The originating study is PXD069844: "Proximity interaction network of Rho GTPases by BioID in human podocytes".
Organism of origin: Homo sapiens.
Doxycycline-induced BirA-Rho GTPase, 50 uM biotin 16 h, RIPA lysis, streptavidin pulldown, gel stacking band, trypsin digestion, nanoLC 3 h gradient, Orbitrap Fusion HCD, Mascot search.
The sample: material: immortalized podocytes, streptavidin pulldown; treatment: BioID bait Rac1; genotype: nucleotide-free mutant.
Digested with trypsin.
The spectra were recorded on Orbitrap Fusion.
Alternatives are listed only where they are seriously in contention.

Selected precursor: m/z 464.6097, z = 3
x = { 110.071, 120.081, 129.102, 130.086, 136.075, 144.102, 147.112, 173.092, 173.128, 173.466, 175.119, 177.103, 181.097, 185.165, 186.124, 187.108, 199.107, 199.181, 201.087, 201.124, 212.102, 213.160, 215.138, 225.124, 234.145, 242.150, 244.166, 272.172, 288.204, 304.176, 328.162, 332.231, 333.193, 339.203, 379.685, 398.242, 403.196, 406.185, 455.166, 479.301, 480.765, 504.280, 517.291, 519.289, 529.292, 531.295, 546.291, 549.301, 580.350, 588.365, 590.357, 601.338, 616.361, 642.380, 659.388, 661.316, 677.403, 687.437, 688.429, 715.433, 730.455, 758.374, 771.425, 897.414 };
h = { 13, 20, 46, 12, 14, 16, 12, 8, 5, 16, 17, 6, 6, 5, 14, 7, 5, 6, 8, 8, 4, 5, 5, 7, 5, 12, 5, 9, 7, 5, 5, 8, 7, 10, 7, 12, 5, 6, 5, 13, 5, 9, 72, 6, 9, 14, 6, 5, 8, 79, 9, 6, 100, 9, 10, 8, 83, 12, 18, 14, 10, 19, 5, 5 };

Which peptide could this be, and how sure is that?
1) RFVNVVPTFGKK, probability 99%

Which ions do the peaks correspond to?
120.081	immonium F
129.102	y1-H2O
130.086	y1-NH3
147.112	y1
181.097	int. PT-H2O
186.124	int. GK
199.107	int. PT
304.176	b2
332.231	y3
333.193	int. FGK
339.203	y6++
479.301	y4
517.291	b4
531.295	int. PTFGK
580.350	y5
588.365	a5
616.361	b5
659.388	y6-H2O
677.403	y6
687.437	a6
715.433	b6

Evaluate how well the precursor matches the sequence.
Compared with the calculated m/z (464.6101), the error amounts to -0.9 ppm.

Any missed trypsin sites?
2 in total, after R1 and K11.

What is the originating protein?
Ubiquitin-like FUBI-ribosomal protein eS30 fusion protein (FAU, P62861), residues 115 to 126.